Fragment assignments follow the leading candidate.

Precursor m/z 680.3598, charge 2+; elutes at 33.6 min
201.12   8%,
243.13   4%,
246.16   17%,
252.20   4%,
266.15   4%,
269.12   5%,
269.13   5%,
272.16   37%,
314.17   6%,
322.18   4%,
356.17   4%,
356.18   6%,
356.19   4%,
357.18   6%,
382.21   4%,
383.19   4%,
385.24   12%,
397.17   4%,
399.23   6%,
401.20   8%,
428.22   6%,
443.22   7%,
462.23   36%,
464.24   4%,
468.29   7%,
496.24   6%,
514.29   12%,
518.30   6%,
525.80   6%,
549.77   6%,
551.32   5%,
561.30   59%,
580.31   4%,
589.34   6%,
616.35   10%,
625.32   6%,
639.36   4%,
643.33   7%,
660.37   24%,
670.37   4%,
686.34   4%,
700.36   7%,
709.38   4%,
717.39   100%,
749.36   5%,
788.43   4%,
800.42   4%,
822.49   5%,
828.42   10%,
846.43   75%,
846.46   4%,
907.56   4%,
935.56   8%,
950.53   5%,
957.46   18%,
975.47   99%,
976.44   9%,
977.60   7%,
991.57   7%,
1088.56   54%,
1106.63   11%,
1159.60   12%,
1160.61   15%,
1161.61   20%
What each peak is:
717.39	y7
975.47	y9
846.43	y8
561.30	y5
1088.56	y10
272.16	b3
462.23	y4
660.37	y6
1161.61	y11 2nd isotope
957.46	y9-H2O
246.16	y2
1160.61	y11 isotope
385.24	b4
1159.60	y11
514.29	b5
828.42	y8-H2O
201.12	b2
643.33	b6
700.36	b7
625.32	b6-H2O
314.17	internal AIE
580.31	y11^2+
First choice: SLAIEEGVVTDAR
ID confidence: very strong
Mods: none
Elemental formula: C57H98N16O22
Calculated mass: 1358.7042 Da
Mass error: +0.7 ppm
Share of listed intensity explained: 74%
Bonds covered: 9 of 12
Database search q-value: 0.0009
From protein: Xanthine dehydrogenase small subunit (CCNA_02702, A0A0H3CB95)
Position in protein: 387-399
Observed mass: 1358.705 Da
Termini: one end was not made by the enzyme
Stretches of unproven order: S1-L2, T10-D11, A12-R13

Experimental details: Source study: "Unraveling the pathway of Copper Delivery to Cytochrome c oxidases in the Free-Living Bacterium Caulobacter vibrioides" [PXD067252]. Sample source (organism): Caulobacter vibrioides NA1000. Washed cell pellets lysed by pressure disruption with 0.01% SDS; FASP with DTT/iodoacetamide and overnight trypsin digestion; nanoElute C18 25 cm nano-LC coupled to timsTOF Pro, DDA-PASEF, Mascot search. Conditions of this sample: strain: NA1000; material: whole cells. enzyme=trypsin. The instrument used was timsTOF Pro.